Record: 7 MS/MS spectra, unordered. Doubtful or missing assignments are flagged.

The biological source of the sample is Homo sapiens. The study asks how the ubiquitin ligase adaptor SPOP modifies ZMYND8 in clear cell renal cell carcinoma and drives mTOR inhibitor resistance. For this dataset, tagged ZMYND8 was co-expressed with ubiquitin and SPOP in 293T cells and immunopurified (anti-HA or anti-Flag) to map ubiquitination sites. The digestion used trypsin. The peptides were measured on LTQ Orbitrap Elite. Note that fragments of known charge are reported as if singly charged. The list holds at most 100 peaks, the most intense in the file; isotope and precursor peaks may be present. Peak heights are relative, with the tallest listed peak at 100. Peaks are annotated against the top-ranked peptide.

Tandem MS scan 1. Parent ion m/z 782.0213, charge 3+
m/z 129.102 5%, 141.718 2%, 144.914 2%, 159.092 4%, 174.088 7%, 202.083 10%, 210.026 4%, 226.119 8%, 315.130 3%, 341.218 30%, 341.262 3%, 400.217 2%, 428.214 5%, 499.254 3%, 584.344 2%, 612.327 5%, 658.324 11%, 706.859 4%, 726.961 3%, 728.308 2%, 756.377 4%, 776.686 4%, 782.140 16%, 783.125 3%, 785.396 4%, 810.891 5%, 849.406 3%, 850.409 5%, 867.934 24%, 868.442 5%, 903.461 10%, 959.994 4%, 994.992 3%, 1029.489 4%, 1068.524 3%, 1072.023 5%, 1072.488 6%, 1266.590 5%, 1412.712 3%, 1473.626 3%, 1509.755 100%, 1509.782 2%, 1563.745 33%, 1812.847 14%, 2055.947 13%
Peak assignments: 129.10: y1-H2O+; 159.09: W immonium; 174.09: a2+; 202.08: b2+; 341.22: y3+; 400.22: internal-SSKP; 756.38: y7+; 849.41: y16++; 1068.52: y10+; 1266.59: y12+; 1812.85: y17+; 2055.95: y19+
Likeliest peptide: NSSGWDESSKPTPSQGWGDPPK (confidence 0.90)
Bond coverage: 8 of 21 | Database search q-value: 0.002 | Stretches of unproven order: N1-S2, G4-W5, E7-K10, P11-T12, P13-Q15, G16-D19, P20-K22

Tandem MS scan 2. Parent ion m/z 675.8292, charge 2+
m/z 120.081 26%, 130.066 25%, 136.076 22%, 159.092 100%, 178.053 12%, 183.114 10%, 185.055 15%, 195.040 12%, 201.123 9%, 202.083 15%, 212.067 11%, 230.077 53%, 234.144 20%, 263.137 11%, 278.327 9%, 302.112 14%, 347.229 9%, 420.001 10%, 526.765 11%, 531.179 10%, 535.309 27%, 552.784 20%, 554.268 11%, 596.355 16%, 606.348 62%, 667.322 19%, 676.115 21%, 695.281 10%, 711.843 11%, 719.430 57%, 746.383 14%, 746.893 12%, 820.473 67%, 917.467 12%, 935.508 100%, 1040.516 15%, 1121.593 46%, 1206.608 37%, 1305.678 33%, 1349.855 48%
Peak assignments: 159.09: W immonium; 183.11: internal-LS-H2O; 201.12: internal-LS; 202.08: a2+; 212.07: b2-H2O+; 230.08: b2+; 234.14: y2+; 302.11: internal-WD; 347.23: y3+; 531.18: b4+; 535.31: y5+; 552.78: y10-NH3++; 606.35: y6+; 667.32: prec-NH3++; 719.43: y7+; 820.47: y8+; 935.51: y9+; 1121.59: y10+
Likeliest peptide: DNWDTLASTLSK (confidence 0.99)
Bond coverage: 8 of 11 | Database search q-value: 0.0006 | Stretches of unproven order: D1-N2, S8-T9, S11-K12

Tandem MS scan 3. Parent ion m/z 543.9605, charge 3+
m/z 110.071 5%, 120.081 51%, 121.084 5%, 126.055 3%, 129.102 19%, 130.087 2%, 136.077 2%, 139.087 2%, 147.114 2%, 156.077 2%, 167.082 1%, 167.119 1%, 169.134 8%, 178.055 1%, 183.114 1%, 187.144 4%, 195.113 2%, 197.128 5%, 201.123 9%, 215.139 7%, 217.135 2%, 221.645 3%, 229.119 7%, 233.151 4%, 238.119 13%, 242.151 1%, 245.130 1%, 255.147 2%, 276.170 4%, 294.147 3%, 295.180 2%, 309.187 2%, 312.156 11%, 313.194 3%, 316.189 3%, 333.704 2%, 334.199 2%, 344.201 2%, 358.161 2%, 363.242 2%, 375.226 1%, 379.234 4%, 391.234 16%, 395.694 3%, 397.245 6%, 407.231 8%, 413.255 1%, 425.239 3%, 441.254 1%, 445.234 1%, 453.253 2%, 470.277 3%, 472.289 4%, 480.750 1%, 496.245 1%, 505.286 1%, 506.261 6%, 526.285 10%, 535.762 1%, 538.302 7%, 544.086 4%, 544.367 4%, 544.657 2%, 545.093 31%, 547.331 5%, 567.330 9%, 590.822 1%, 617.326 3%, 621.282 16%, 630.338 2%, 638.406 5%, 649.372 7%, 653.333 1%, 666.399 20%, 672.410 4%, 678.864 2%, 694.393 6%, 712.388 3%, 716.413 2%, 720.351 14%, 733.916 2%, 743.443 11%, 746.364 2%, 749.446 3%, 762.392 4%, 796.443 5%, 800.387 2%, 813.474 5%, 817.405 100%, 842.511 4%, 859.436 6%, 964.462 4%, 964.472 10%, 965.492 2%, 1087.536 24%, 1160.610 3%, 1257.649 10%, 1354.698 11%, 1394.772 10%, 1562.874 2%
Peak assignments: 120.08: F immonium; 121.08: F immonium 13C; 129.10: y1-H2O+; 130.09: y1-NH3+; 147.11: y1+; 167.12: internal-PP-CO; 169.13: internal-PV-CO; 195.11: internal-PP; 197.13: internal-PV; 201.12: y2-NH3+; 217.14: internal-FP-CO; 245.13: internal-FP; 276.17: b2+; 312.16: internal-PVD; 333.70: b6++; 391.23: internal-PPPV; 407.23: b7++; 453.25: b4-NH3+; 470.28: b4+; 506.26: y5+; 538.30: internal-PPPVF; 567.33: b5+; 621.28: y6+; 638.41: a6+; 649.37: b6-NH3+; 666.40: b6+; 720.35: y7+; 796.44: b7-NH3+; 800.39: y8-NH3+; 813.47: b7+; 817.41: y8+; 964.47: y9+; 1160.61: y11+; 1257.65: y12+; 1354.70: y13+
Likeliest peptide: FKPPPVFPVDNSSAK (confidence 0.99)
Bond coverage: 10 of 14 | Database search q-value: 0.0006 | Stretches of unproven order: F1-K2, N11-A14

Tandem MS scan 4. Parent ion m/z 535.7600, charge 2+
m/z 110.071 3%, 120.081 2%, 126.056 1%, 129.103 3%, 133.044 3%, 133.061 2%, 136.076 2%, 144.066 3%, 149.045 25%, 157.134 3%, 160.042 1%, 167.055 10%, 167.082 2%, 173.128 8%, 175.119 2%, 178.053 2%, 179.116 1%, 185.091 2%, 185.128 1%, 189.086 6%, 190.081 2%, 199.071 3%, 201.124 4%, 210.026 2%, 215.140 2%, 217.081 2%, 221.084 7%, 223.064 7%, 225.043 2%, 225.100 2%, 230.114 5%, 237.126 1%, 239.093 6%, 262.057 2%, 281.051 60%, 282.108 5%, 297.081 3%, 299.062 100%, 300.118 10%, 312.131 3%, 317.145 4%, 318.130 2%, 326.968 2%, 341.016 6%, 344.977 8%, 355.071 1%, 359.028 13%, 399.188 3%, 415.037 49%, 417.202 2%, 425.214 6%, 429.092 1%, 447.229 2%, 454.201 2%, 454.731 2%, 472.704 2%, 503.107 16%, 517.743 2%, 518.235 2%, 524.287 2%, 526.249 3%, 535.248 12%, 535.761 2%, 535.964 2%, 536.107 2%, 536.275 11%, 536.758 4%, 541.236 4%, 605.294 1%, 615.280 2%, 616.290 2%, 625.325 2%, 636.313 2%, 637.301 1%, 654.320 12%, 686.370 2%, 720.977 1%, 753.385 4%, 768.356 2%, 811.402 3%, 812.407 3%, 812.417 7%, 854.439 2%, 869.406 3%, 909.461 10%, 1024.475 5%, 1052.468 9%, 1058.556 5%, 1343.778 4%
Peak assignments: 110.07: H immonium; 133.06: y1+; 189.09: a2+; 199.07: b2-H2O+; 217.08: b2+; 230.11: y2+; 300.12: b3-H2O+; 317.15: y3+; 318.13: b3+; 399.19: b4-H2O+; 417.20: b4+; 454.20: y4+; 535.76: prec++; 541.24: y5+; 636.31: y6-H2O+; 637.30: y6-NH3+; 654.32: y6+; 753.39: y7+; 854.44: y8+
Likeliest peptide: DTTVISHSPN (confidence 0.90)
Bond coverage: 8 of 9 | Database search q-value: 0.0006 | Stretches of unproven order: D1-T2

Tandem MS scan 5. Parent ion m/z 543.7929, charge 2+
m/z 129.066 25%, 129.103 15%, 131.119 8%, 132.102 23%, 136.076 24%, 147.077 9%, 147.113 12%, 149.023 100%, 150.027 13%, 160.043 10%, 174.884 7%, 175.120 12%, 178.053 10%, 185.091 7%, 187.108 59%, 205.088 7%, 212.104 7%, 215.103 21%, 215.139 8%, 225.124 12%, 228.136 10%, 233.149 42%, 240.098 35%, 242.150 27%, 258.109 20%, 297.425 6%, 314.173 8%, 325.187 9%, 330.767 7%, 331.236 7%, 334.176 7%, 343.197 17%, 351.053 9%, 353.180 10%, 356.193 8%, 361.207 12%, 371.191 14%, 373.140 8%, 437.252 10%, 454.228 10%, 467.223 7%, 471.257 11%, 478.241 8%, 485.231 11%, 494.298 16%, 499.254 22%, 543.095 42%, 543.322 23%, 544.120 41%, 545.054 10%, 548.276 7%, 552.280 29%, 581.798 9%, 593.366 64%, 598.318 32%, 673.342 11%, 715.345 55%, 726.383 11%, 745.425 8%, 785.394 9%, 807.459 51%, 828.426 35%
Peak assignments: 132.10: y1+; 215.14: y2-H2O+; 225.12: b2-NH3+; 233.15: y2+; 242.15: b2+; 343.20: a3+; 353.18: b3-H2O+; 356.19: internal-QVQ; 361.21: y3+; 371.19: b3+; 471.26: y4-H2O+; 499.25: b4+; 598.32: b5+; 726.38: b6+; 828.43: y7-NH3+
Likeliest peptide: IQEQVQQTL (confidence 0.99)
Bond coverage: 7 of 8 | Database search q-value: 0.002 | Stretches of unproven order: I1-Q2

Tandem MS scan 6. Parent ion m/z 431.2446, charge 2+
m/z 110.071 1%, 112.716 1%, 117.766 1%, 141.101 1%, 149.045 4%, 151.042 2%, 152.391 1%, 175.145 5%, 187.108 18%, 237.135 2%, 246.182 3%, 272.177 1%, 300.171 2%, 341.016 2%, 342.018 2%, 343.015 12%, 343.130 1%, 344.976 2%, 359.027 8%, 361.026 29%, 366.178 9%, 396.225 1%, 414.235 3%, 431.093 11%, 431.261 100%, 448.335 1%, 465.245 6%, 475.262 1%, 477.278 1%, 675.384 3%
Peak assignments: 110.07: H immonium; 187.11: y2+; 366.18: b3+; 465.25: b4+; 675.38: b6+
Likeliest peptide: DLHVPIPA (confidence 0.55)

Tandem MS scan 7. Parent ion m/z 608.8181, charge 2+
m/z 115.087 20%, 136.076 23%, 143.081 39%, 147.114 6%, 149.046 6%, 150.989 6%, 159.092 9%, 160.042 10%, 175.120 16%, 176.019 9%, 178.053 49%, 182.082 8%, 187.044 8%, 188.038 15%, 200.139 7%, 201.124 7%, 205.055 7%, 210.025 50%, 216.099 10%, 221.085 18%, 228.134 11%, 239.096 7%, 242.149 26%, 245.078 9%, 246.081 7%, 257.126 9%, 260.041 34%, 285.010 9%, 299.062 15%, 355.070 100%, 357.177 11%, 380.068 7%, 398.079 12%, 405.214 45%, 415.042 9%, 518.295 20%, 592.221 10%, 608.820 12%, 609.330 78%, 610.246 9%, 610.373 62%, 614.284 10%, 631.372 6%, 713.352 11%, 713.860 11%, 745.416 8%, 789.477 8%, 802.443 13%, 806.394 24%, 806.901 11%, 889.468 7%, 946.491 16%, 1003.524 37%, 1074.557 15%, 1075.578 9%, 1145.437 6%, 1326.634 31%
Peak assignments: 115.09: a2+; 143.08: b2+; 175.12: y1+; 257.13: internal-AAGG; 405.21: y3+; 518.30: y4+; 608.82: prec++; 631.37: y5+; 745.42: y6+; 802.44: y7+; 889.47: y8+; 946.49: y9+; 1003.52: y10+; 1074.56: y11+
Likeliest peptide: AAAGGSGNLLTER (confidence 0.99)
Bond coverage: 10 of 12 | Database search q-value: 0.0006 | Stretches of unproven order: T11-E12